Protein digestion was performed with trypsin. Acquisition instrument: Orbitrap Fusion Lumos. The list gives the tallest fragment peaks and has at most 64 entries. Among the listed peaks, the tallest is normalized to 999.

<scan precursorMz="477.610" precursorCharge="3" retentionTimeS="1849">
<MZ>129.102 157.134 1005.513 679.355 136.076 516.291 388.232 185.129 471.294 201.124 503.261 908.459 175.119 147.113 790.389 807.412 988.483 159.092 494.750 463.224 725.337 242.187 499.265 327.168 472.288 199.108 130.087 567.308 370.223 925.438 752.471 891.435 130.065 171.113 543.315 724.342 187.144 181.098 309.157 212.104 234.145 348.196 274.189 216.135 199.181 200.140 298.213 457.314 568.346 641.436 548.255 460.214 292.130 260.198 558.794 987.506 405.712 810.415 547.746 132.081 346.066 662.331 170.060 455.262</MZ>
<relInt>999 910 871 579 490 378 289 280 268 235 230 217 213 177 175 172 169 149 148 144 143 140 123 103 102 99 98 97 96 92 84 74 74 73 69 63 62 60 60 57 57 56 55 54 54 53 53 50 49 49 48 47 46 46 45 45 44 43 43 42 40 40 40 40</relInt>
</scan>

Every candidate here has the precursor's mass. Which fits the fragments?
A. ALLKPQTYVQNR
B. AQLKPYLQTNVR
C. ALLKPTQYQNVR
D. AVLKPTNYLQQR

It's C: ALLKPTQYQNVR. Tally of matched b and y ions: 10 for A, 3 for B, 13 for C and 2 for D.

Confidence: confident, 99%
Explained peaks: [(157.134, "a2"), (1005.513, "y8"), (679.355, "y5"), (136.076, "imm Y"), (516.291, "y4"), (388.232, "y3"), (185.129, "b2"), (503.261, "y8^2+"), (908.459, "y7"), (175.119, "y1"), (790.389, "y6-NH3"), (807.412, "y6"), (988.483, "y8-NH3"), (494.750, "y8-NH3^2+"), (242.187, "internal-LK"), (499.265, "y4-NH3"), (327.168, "internal-PTQ"), (199.108, "internal-PT"), (567.308, "y9^2+"), (370.223, "y3-H2O"), (752.471, "b7"), (891.435, "y7-NH3"), (171.113, "internal-PT-CO"), (181.098, "internal-PT-H2O"), (309.157, "internal-PTQ-H2O"), (274.189, "y2"), (298.213, "b3"), (292.130, "internal-QY"), (558.794, "y9-NH3^2+"), (987.506, "y8-H2O"), (662.331, "y5-NH3"), (455.262, "internal-KPTQ")]